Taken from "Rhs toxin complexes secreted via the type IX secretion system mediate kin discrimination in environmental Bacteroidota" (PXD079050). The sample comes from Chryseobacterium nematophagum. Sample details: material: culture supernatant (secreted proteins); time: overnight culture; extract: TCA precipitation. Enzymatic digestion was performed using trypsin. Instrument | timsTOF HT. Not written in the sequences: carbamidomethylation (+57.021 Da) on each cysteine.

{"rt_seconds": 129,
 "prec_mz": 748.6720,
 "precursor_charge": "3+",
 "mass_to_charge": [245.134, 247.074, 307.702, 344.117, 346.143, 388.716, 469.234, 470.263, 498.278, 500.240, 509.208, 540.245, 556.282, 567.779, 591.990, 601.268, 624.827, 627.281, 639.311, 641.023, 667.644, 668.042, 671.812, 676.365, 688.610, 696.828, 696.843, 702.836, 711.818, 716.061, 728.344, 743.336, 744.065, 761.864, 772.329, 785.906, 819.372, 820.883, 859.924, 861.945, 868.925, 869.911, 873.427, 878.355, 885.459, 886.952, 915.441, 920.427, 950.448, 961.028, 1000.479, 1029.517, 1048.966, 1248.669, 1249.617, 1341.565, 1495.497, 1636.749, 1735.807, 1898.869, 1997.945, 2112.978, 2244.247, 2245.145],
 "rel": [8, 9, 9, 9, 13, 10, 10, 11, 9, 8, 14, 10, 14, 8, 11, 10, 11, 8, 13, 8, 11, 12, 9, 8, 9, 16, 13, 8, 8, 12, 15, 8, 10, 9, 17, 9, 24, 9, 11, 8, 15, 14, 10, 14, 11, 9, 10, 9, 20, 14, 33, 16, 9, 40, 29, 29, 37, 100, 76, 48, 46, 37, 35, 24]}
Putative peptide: MDVYVDEFQSHGGSMVMLAK
P(correct): 90%
Monoisotopic mass: 2243.0061 Da
Bond coverage: 6 of 19
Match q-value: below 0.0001
Observed mass: 2242.994 Da
Order taken from the database: D6-E7, F8-K20
Fragment matches: b2 = 247.074 | b3 = 346.143 | b4 = 509.208 | y13^2 = 696.843 | y15 = 1636.749 | y16 = 1735.807 | y17 = 1898.869 | y18 = 1997.945 | y19 = 2112.978